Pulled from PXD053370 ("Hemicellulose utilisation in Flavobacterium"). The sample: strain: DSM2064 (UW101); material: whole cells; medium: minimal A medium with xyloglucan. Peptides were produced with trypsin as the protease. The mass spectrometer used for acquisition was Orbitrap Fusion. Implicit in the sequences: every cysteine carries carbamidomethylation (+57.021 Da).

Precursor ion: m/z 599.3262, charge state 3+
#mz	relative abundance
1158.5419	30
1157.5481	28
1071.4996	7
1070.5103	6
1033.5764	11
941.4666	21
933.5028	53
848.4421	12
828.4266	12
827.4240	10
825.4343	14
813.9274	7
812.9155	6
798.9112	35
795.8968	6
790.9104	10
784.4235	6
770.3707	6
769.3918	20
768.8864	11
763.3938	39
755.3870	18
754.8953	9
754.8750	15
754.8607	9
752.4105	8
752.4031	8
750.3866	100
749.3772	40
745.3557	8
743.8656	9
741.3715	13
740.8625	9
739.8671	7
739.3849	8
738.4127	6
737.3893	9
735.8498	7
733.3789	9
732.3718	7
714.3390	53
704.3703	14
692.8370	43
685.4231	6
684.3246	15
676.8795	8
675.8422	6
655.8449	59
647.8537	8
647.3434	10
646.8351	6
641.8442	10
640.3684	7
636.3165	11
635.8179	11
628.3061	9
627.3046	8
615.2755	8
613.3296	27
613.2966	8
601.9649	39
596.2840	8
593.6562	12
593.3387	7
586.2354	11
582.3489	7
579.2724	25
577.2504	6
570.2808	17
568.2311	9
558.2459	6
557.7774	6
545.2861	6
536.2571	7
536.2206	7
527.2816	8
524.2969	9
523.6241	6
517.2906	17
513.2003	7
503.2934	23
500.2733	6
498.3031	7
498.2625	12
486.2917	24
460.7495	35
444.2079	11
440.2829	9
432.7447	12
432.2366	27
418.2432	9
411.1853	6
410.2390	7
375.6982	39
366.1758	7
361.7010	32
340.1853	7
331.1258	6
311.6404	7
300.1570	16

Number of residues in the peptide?
The peptide is 15 residues long.

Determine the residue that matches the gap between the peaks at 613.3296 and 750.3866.
The distance between the peaks is 137.0570, which fits the residue mass of histidine (H), 137.0589.

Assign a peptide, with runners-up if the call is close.
IDRLDHLGIYNPELK, probability 99%

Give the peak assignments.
{"y4": 486.2917, "y6": 763.3938, "y8": 933.5028, "y13++": 784.4235, "b4": 498.3031, "b5": 613.3296, "b6": 750.3866, "b6++": 375.6982, "b7++": 432.2366, "b8++": 460.7495, "b9": 1033.5764, "b9++": 517.2906, "b11++": 655.8449, "b12++": 704.3703, "b13++": 768.8864, "b14++": 825.4343, "b6-H2O": 732.3718, "b11-H2O++": 646.8351, "precursor-NH3+++": 593.6562, "int(PEL)": 340.1853, "int(LDH)": 366.1758, "b13++ iso1": 769.3918}
Likely interfering peptide: AEVLNISENISEHVDK, 3+, precursor 599.64. Ions: b3 300.1570, y4 498.2625, b5 527.2816, y5 627.3046, b6 640.3684, y6 714.3390, y7 827.4240, y8 941.4666, y9 1070.5103